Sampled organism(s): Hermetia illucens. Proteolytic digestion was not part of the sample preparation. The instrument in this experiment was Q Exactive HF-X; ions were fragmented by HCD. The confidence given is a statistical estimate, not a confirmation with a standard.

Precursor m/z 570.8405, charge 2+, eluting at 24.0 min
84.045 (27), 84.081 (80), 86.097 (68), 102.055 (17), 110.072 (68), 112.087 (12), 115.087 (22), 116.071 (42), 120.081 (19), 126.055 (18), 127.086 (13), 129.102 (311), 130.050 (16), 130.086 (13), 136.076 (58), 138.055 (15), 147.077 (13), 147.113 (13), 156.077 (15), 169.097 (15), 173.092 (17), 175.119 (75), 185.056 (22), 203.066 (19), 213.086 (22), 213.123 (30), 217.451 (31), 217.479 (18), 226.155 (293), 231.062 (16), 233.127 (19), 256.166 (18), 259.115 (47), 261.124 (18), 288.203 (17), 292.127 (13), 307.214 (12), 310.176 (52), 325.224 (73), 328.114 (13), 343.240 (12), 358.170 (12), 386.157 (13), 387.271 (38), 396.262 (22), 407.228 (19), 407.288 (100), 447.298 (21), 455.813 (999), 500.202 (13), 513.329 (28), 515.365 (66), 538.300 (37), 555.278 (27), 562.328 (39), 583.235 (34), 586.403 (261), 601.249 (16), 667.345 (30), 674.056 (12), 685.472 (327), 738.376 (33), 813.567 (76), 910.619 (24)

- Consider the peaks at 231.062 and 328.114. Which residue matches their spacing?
  The separation is 97.052, consistent with proline (P) at residue mass 97.053.

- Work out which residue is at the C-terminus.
  It is arginine (R).

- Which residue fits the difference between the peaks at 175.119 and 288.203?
  Delta = 113.084; match: leucine or isoleucine (L/I) (residue mass 113.084).

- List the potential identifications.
  DDPKVAKVLR
Estimated confidence: 0.99

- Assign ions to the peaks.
  imm. K-NH3 (84.08), imm. L/I (86.10), imm. R-NH3 (112.09), y1 (175.12), a2 (203.07), internal DP (213.09), internal PK (226.16), b2 (231.06), y2 (288.20), internal PKV (325.22), b3 (328.11), y6 2+ (343.24), y3 (387.27), internal PKVA (396.26), y7 2+ (407.29), y8-NH3 2+ (447.30), y8 2+ (455.81), y9 2+ (513.33), y4 (515.37), b5 (555.28), precursor-NH3 2+ (562.33), y5 (586.40), y6 (685.47), y7 (813.57), y8 (910.62)

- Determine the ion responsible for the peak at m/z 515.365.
  At m/z 515.365 the ion is y4, which denotes the last 4 residues (KVLR), charge 1+.